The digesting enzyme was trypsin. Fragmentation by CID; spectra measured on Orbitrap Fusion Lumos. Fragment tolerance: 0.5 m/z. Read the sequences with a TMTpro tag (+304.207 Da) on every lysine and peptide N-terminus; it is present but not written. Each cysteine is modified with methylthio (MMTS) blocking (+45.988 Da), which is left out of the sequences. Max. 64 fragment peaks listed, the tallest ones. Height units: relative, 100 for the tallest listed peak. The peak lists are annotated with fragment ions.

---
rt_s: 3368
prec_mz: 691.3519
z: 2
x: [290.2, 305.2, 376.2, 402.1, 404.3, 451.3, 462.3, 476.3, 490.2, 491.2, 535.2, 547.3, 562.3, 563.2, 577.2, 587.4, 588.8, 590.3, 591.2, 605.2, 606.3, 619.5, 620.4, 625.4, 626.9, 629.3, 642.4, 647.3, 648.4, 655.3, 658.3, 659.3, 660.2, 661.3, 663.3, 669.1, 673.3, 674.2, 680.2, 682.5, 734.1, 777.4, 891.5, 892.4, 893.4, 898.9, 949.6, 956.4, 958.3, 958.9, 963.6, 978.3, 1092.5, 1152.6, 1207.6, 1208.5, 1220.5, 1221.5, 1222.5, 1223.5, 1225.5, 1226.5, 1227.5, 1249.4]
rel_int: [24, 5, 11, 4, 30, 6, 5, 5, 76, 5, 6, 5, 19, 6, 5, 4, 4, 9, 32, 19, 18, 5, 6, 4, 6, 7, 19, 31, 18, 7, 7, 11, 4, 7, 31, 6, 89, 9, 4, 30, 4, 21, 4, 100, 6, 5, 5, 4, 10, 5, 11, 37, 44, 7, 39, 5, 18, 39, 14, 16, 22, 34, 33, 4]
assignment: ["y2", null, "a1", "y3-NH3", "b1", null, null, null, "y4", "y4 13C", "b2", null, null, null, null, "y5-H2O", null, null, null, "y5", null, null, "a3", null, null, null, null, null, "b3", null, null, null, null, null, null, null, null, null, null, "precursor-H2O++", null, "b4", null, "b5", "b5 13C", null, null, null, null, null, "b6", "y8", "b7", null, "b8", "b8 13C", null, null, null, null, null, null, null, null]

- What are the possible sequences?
  VMLEDAEDR (0.99)

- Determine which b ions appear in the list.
  b1, b2, b3, b4, b5, b6, b7 and b8.

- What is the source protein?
  Lysine-specific demethylase 5A (KDM5A, P29375), residues 765 to 773.

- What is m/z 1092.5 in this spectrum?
  Peak m/z 1092.5 -> b7: the first 7 residues (VMLEDAE), charge 1+.